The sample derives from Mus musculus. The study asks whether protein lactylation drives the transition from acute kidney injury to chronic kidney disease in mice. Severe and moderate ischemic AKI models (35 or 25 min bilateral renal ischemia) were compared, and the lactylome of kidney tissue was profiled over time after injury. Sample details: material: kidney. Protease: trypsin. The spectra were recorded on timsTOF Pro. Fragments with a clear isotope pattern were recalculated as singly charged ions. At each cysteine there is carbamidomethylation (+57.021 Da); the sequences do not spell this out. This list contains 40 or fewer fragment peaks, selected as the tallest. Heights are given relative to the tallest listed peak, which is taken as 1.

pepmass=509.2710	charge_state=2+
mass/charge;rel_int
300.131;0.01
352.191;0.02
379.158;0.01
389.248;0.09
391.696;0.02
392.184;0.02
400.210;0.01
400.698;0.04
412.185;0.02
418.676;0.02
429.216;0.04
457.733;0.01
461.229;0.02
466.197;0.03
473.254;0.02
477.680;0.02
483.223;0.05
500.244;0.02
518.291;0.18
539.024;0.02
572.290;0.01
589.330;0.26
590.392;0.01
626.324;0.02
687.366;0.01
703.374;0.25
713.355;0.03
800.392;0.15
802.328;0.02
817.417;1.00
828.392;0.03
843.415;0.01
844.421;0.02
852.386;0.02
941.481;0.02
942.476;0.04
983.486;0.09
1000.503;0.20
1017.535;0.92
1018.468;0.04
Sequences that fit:
  SINNAEK[hydroxyisobutyryl]R [0.90]
Precursor error: +2.3 ppm
Matched intensity: 80%
Cleavages seen: 6 of 7
Source protein: Small ribosomal subunit protein uS8 (Rps15a, P62245)
Protein positions: 13-20
Residues whose order the peaks leave open: S1-I2
Peak identities:
mz,ion
300.131,int(NNA)
352.191,y5(2+)
389.248,y2
400.210,y6-H2O(2+)
400.698,y6-NH3(2+)
412.185,b4-NH3
429.216,b4
483.223,b5-NH3
500.244,b5
518.291,y3
589.330,y4
703.374,y5
800.392,y6-NH3
817.417,y6
843.415,b7
1017.535,prec